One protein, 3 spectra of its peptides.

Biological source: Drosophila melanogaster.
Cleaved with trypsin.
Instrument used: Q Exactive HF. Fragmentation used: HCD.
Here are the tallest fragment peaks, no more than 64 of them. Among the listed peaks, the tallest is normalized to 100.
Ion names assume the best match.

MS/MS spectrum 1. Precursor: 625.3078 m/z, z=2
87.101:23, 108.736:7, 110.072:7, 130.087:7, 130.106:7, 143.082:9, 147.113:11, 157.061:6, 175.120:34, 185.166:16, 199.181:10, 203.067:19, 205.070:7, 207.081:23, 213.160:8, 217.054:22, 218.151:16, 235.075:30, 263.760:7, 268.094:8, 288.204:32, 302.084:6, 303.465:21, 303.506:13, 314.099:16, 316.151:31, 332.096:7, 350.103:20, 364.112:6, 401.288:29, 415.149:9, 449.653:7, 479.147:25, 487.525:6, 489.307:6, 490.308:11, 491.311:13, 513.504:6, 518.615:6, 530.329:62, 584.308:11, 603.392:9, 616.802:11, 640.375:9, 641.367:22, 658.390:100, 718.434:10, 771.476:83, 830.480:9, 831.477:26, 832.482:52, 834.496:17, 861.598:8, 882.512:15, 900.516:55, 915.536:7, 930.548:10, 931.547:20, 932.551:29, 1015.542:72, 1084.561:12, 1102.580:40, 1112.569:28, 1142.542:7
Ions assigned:
ion	m/z
y1+ +R	175.12
y2+ +I	288.20
y3+ +I	401.29
y4+ +E	530.33
y5+ +Q	658.39
y6+ +L	771.48
y7+ +E	900.52
y8+ +D	1015.54
y9+ +S	1102.58
b2+ +M(+15.99)S	235.08
b3+ +D	350.10
b4+ +E	479.15
y5-H2O+	640.38
y5-NH3+	641.37
y7-H2O+	882.51
y9-H2O+	1084.56
b3-H2O+	332.10
b4-CH4SO+	415.15
a2+	207.08
prec-NH3++	616.80
internal-SD	203.07
Best match: M(+15.99)SDELQEIIR, 99%

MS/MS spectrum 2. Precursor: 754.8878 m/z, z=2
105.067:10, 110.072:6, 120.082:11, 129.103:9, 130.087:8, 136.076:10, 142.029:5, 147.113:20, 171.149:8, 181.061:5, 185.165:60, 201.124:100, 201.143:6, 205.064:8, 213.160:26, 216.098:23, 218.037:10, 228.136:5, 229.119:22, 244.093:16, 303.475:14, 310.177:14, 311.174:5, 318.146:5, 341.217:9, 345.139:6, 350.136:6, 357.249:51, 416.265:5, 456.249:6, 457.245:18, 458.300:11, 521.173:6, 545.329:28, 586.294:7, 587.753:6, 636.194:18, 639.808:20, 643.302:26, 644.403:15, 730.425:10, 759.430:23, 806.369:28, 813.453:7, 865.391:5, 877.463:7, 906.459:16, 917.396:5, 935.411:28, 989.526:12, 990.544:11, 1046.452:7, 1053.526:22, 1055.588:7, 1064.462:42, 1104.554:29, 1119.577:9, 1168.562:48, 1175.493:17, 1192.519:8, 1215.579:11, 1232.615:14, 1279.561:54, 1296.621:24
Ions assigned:
ion	m/z
y1+ +K	147.11
y3+ +PL	357.25
y4+ +T	458.30
y5+ +S	545.33
y6+ +V	644.40
y7+ +D	759.43
y8+ +M(+15.99)	906.46
y9+ +F	1053.53
y10+ +D	1168.56
y11+ +Q	1296.62
b2+ +IV	213.16
b3+ +Q	341.22
b4+ +D	456.25
b7+ +FM(+15.99)D	865.39
y1-H2O+	129.10
y1-NH3+	130.09
y11-CH4SO+	1232.62
y11-H2O++	639.81
b5-NH3+	586.29
a2+	185.17
Imm-F	120.08
Best match: IVQDFM(+15.99)DVSTPLK, 99%

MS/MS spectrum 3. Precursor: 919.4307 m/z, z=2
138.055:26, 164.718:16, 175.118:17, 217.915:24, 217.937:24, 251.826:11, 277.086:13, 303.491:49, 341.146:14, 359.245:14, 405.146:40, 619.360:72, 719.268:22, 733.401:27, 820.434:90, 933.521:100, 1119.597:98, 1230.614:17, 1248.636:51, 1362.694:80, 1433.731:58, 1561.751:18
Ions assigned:
ion	m/z
y1+ +R	175.12
y3+ +AL	359.25
y5+ +PY	619.36
y6+ +N	733.40
y7+ +S	820.43
y8+ +L	933.52
y9+ +W	1119.60
y10+ +E	1248.64
y11+ +N	1362.69
y12+ +A	1433.73
y13+ +Q	1561.75
b2+ +M(+15.99)E	277.09
b3+ +Q	405.15
b6+ +ANE	719.27
y10-H2O+	1230.61
b3-CH4SO+	341.15
Best match: M(+15.99)EQANEWLSNPYALR, 99%

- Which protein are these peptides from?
  Vinculin (Vinc, O46037).

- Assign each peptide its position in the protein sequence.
  MSDELQEIIR (236-245), MEQANEWLSNPYALR (276-290), IVQDFMDVSTPLK (480-492).

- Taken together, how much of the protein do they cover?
  4%, that is 38 of 961 residues.